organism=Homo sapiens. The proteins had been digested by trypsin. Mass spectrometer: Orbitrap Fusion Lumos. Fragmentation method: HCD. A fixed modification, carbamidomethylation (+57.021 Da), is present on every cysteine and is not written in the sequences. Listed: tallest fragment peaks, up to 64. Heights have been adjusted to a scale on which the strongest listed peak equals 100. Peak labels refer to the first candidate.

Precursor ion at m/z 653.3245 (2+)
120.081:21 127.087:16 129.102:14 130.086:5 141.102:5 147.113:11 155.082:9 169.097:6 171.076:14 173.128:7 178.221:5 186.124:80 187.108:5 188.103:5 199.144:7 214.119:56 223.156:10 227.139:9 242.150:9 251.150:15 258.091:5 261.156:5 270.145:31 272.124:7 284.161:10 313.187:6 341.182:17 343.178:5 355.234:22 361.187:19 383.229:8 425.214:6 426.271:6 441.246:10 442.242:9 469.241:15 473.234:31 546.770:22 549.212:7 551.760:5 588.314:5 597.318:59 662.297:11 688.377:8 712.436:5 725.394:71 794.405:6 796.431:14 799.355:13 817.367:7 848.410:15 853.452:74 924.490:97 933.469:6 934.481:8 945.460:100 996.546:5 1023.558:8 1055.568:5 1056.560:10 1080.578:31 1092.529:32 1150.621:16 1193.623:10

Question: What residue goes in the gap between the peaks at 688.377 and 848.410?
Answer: The residue matching the gap of 160.033 is cysteine (C) with carbamidomethylation, residue mass 160.031.

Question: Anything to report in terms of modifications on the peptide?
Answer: No reportable modification.

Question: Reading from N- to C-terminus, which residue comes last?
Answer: Residue: lysine (K).

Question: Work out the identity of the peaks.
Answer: 147.113 y1 +K | 688.377 y5 | 848.410 y6 +C | 945.460 y7 +P | 473.234 y7++ | 1092.529 y8 +F | 546.770 y8++ | 214.119 b2 +NV | 361.187 b3 +F | 129.102 y1-H2O | 130.086 y1-NH3 | 343.178 b3-H2O | 186.124 a2 | 549.212 PCYQ internal | 662.297 PCYQL internal | 799.355 PCYQLH internal | 120.081 imm(F)

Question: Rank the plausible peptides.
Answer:
1. NVFPCYQLHK 99%

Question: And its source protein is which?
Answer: Collagen alpha-1(XIV) chain (COL14A1, Q05707), residues 1257 to 1266.